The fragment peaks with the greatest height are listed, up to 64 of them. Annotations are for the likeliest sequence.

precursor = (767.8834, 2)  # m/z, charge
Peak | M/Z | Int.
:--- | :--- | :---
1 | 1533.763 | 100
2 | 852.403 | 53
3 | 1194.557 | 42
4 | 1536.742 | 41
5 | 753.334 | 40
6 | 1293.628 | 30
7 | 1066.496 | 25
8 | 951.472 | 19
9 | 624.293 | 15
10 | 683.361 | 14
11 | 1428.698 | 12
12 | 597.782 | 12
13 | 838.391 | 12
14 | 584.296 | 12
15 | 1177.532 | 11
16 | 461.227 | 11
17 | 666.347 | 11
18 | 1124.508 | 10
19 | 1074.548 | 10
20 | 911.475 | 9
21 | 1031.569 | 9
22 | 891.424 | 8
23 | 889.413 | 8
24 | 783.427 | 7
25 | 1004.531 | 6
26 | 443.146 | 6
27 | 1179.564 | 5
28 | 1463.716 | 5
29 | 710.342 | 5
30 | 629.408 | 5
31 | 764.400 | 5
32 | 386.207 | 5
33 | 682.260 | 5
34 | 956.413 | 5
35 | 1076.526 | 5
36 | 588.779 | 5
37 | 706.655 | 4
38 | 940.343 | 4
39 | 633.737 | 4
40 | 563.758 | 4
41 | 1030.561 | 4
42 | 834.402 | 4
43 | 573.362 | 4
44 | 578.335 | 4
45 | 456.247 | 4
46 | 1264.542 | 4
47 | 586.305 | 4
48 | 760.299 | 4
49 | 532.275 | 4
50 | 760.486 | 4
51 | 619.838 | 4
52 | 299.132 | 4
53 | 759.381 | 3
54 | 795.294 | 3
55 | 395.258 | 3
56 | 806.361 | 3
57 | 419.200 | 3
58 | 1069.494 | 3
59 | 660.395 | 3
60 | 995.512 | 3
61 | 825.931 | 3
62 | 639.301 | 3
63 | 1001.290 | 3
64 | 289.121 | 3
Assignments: y3-H2O 386.207, y4 461.227, b6 584.296, y10-H2O^2 588.779, y10^2 597.782, y5 624.293, b7-NH3 666.347, b7 683.361, y6 753.334, precursor-NH3^2 759.381, y7-H2O 834.402, y7 852.403, b9 911.475, y8 951.472, y9 1066.496, b10 1074.548, y10-NH3 1177.532, y10 1194.557, y11 1293.628, y13 1463.716
Plausible peptides:
- AGLVQDVVEYGQEK - near certain
Modifications: none; Monoisotopic mass: 1533.7675 Da; Explained intensity: 49%; Cleavages seen: 9 of 13; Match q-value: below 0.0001; Protein: Nuclear pore protein (PDIGIT_LOCUS13760, A0A9W4XTZ0); Order taken from the database: G2-L3, G11-K14

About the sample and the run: Sample from Periconia digitata. Experimental condition: strain: Y3 (CNCM I-4278); material: mycelium. The proteins had been digested by trypsin. The mass spectrometer used for acquisition was timsTOF Pro.